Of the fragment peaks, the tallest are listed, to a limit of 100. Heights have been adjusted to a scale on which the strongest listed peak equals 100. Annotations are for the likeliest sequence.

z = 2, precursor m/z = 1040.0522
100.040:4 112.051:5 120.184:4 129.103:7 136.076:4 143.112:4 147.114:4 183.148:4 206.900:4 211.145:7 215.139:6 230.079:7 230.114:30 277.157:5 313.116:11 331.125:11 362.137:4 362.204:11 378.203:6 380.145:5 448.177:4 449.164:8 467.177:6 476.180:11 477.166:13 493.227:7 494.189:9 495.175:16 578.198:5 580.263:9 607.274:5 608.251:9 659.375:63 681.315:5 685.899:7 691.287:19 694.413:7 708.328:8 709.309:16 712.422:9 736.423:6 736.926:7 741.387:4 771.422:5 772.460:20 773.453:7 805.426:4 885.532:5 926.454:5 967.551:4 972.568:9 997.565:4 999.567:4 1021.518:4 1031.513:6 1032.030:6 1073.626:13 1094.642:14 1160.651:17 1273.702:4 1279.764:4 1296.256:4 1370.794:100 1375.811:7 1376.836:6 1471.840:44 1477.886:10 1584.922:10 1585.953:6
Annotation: 129.103 [y1-H2O]; 136.076 [imm(Y)]; 147.114 [y1]; 183.148 [int. PL-CO]; 211.145 [int. PL]; 215.139 [int. IT]; 230.079 [b2]; 277.157 [int. YI]; 313.116 [b3-H2O]; 331.125 [b3]; 362.204 [y3]; 378.203 [int. TYI]; 476.180 [b4-H2O]; 477.166 [b4-NH3]; 494.189 [b4]; 607.274 [b5]; 659.375 [y6]; 685.899 [y13²⁺]; 691.287 [b6-NH3]; 708.328 [b6]; 736.423 [y14²⁺]; 736.926 [y14²⁺+i]; 772.460 [y7]; 885.532 [y8]; 972.568 [y9]; 1073.626 [y10]; 1160.651 [y11]; 1370.794 [y13]; 1471.840 [y14]; 1584.922 [y15]
Possible identities: {"DNTYITPLSTSILPSITNK picked at isotope +1": "90%"}
Intensity explained: 63% | Bonds covered: 13 of 18 | Measured neutral mass: 2078.090 Da (M+1 peak) | Order taken from the database: D1-N2, P7-L8, P14-I16, T17-N18

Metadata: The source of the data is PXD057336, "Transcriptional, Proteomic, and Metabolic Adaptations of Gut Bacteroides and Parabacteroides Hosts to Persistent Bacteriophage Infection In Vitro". The protease used was trypsin. Peptides were fragmented with HCD and the spectra were recorded on Orbitrap Exploris 480.